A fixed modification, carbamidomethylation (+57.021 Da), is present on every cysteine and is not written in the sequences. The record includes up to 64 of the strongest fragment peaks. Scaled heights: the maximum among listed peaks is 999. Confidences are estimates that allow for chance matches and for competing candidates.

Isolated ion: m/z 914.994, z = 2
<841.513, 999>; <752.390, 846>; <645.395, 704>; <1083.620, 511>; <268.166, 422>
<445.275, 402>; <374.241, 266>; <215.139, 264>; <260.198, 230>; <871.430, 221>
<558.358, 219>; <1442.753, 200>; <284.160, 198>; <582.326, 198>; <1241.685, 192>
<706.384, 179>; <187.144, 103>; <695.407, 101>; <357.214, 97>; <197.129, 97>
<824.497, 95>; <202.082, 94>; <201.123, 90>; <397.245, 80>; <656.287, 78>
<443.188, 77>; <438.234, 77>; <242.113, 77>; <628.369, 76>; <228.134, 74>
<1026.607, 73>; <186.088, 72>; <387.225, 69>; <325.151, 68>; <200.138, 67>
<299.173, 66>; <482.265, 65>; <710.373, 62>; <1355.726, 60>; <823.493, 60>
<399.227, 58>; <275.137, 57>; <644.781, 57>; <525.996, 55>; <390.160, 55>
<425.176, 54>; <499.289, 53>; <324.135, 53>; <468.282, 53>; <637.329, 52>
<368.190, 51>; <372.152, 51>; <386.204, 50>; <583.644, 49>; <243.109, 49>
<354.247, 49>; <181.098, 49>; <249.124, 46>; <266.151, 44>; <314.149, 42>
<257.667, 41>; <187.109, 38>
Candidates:
- ATITSNSAGGQPVSLANLK (confident, 99%)
Modifications: none; Molecular formula: C77H133N23O28; Monoisotopic mass: 1827.9690 Da; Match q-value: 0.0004; Measured neutral mass: 1827.973 Da
Interpreted peaks: 186.088 -> internal GQ, 187.109 -> internal VS, 187.144 -> internal TI-CO, 197.129 -> internal PV, 200.138 -> internal NL-CO, 201.123 -> internal SL, 202.082 -> internal SN, 215.139 -> internal TI, 228.134 -> internal NL, 243.109 -> internal GGQ, 260.198 -> y2, 266.151 -> internal PVS-H2O, 268.166 -> b3-H2O, 284.160 -> internal PVS, 299.173 -> internal LAN, 314.149 -> internal AGGQ, 357.214 -> y3-NH3, 374.241 -> y3, 386.204 -> internal SLAN, 387.225 -> b4, 390.160 -> internal TSNS, 397.245 -> internal PVSL, 445.275 -> y4, 468.282 -> internal PVSLA, 558.358 -> y5, 582.326 -> internal PVSLAN, 628.369 -> y6-NH3, 645.395 -> y6, 823.493 -> y8-H2O, 824.497 -> y8-NH3, 841.513 -> y8, 1026.607 -> y10, 1083.620 -> y11, 1241.685 -> y13, 1355.726 -> y14, 1442.753 -> y15

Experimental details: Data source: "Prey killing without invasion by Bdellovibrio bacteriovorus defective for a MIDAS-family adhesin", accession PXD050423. Sample details: organism: Escherichia coli prey with Bdellovibrio bacteriovorus predator; strain: B. bacteriovorus HD100 Δbd0875 on E. coli S17-1; material: empty bdelloplasts enriched by Percoll gradient; genotype: predator deletion of bd0875 (MIDAS adhesin). Peptides were generated by digestion with trypsin. Recorded with HCD fragmentation (instrument: Q Exactive).